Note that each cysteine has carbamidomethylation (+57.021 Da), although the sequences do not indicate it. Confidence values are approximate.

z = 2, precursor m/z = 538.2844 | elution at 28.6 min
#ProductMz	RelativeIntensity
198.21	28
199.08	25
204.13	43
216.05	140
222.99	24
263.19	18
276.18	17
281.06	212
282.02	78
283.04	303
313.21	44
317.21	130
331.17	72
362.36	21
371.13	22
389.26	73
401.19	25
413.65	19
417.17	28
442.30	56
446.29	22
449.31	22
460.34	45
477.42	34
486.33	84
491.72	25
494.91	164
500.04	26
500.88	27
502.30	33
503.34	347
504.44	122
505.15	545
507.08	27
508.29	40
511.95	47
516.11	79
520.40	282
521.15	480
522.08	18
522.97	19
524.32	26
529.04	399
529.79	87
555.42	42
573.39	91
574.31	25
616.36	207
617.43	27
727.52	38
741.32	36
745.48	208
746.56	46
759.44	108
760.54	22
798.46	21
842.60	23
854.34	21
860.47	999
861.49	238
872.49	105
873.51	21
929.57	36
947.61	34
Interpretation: SKDELGELGK (0.99)
Theoretical neutral mass: 1074.5557 Da; Error: -1.4 ppm; Intensity explained: 58%; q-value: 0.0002; From protein: Methyl-accepting chemotaxis protein McpA (mcpA, P39214)
Fragment annotation: [(204.13, "y2"), (317.21, "y3"), (446.29, "y4"), (503.34, "y5"), (616.36, "y6"), (745.48, "y7"), (860.47, "y8"), (494.91, "y9++"), (216.05, "b2"), (331.17, "b3"), (460.34, "b4"), (573.39, "b5"), (759.44, "b7"), (872.49, "b8"), (929.57, "b9"), (486.33, "y5-NH3"), (727.52, "y7-H2O"), (198.21, "b2-H2O"), (313.21, "b3-H2O"), (442.30, "b4-H2O"), (741.32, "b7-H2O"), (529.04, "parent-H2O++"), (504.44, "y5 M+1"), (574.31, "b5 M+1"), (617.43, "y6 M+1"), (746.56, "y7 M+1"), (760.54, "b7 M+1"), (861.49, "y8 M+1"), (873.51, "b8 M+1")]

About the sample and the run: Species: Bacillus subtilis subsp. subtilis str. 168. It compares small protein enrichment on small-pore solid phase material, alternative proteases to trypsin (Lys-C, Arg-C, chymotrypsin) and a proteogenomic search database, and applies the protocol to cells grown under 14 conditions. Recorded for this sample: strain: 168 trp+; material: cells; extract: trypsin digest; method: LTQ Orbitrap Elite, CID. Proteins were digested with trypsin. Fragmented using CID. Fragment masses are of low resolution, good to about 0.5 m/z.